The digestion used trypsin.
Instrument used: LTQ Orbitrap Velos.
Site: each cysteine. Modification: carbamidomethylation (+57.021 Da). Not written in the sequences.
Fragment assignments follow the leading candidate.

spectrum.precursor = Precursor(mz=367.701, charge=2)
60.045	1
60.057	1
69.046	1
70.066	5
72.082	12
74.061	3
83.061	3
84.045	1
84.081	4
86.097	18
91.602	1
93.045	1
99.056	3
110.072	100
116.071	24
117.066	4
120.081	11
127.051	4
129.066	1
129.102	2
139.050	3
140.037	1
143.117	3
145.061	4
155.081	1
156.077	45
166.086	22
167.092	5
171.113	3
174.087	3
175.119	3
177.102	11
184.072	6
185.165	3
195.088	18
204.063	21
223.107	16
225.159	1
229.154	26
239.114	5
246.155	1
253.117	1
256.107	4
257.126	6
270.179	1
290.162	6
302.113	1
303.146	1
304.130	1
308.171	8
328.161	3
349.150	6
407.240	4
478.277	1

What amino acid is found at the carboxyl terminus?
H = histidine.

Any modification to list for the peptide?
The answer is no.

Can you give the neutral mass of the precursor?
733.387 Da, which is the difference m/z − 1.00728 multiplied by 2.

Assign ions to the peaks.
y1 156.08, y2 257.13, y3 328.16, b2 195.09, b3 308.17, b4 407.24, b5 478.28, y2-H2O 239.11, a2 167.09, internal GL-CO 143.12, internal GL 171.11, internal GLV 270.18, Imm-V 72.08, Imm-T 74.06, Imm-L/I 86.10, Imm-H 110.07

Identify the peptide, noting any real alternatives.
HGLVATH [0.90]

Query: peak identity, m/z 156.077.
At m/z 156.077: y1, corresponding to the last residue (H), charge 1+.

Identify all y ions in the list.
y1, y2 and y3.

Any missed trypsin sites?
None.

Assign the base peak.
The identity of the m/z 110.072 peak is Imm-H: the immonium ion of histidine.